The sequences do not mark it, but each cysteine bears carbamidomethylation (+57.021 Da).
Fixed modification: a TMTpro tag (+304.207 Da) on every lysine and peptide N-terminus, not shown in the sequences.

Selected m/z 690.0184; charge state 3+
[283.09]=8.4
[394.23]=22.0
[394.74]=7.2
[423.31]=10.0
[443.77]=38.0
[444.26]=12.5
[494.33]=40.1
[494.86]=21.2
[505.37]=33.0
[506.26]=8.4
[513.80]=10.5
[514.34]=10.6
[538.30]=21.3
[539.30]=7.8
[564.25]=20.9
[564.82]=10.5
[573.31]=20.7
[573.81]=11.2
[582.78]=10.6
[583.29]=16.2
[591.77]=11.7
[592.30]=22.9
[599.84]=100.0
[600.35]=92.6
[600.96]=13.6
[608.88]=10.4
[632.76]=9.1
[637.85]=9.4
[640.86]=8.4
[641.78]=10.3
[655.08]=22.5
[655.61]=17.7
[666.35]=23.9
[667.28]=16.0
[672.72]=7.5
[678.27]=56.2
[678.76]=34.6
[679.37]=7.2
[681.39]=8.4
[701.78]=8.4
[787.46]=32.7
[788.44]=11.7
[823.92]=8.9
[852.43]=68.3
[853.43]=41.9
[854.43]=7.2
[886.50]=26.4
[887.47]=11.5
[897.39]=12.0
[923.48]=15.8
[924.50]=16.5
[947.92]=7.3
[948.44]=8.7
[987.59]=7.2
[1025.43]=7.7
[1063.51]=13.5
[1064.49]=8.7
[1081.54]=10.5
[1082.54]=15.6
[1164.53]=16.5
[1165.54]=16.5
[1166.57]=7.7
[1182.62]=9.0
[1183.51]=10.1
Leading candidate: AEPGQVTGTAWQDFTR, 99%
Molecular formula: C85[13C]7H139N23[15N]2O29
Precursor error: -0.6 ppm
Bond coverage: 10 of 15
Organism: Streptomyces formicae
Precursor neutral mass: 2067.033 Da
Explained peaks: 599.84 [b10-H2O++]; 852.43 [y6]; 853.43 [y6 isotope]; 494.33 [b7++]; 443.77 [b6++]; 505.37 [b2]; 787.46 [b5]; 886.50 [b6]; 666.35 [y5]; 538.30 [y4]; 573.31 [b9++]; 1164.53 [y10-H2O]; 1165.54 [y10-NH3]; 923.48 [y7]; 1063.51 [y9-H2O]; 788.44 [b5 isotope]; 591.77 [y10++]; 887.47 [b6 isotope]; 513.80 [b8-H2O++]; 1081.54 [y9]; 608.88 [b10++]; 423.31 [y3]; 1182.62 [y10]; 1064.49 [y9-H2O isotope]; 506.26 [b2 isotope]; 539.30 [y4 isotope]; 1166.57 [y10-NH3 isotope]; 947.92 [b15++]; 987.59 [b7]

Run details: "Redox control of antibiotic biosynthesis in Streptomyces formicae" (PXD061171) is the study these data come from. The sample material stems from Streptomyces formicae. Conditions of this sample: material: whole-cell biomass; medium: SFM agar; time: 5 days growth. Digestion was done with trypsin. MS instrument: Orbitrap Eclipse | fragmentation: CID. Fragments were measured at unit resolution, so match them within 0.5 m/z.